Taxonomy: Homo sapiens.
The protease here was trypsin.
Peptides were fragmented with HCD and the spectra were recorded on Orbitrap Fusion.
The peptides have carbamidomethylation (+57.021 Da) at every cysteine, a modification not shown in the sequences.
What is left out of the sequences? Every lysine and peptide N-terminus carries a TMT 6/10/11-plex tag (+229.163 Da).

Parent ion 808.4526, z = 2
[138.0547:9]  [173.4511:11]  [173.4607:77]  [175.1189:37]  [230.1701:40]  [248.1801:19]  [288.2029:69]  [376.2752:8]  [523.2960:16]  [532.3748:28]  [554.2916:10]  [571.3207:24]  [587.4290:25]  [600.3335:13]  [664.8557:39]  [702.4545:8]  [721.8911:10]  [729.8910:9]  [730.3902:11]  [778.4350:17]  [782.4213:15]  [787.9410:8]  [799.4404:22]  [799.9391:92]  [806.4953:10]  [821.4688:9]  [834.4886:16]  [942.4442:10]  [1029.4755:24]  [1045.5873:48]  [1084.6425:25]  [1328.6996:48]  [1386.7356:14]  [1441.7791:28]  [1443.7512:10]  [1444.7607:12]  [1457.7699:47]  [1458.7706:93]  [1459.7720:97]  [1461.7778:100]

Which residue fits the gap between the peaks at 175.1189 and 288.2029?
The two peaks differ by 113.0840; this matches leucine or isoleucine (L/I), residue mass 113.0841.

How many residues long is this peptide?
The peptide is 10 residues long.

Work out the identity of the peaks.
175.1189 is y1 +R, 288.2029 is y2 +I, 571.3207 is y5 +PGE, 782.4213 is y7 +PN, 942.4442 is y8 +C, 1029.4755 is y9 +S, 587.4290 is b1 +K, 834.4886 is b3 +SC, 1045.5873 is b5 +PN, 523.2960 is b5^2, 600.3335 is b7^2 +PG, 1328.6996 is b8 +E, 664.8557 is b8^2, 1441.7791 is b9 +I, 554.2916 is y5-NH3, 806.4953 is a3, 799.4404 is parent-H2O^2, 799.9391 is parent-NH3^2, 230.1701 is tag ion

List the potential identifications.
1. KSCPNPGEIR, probability 99%

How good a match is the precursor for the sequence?
Using the theoretical m/z of 808.4532, one obtains an error of -0.7 ppm.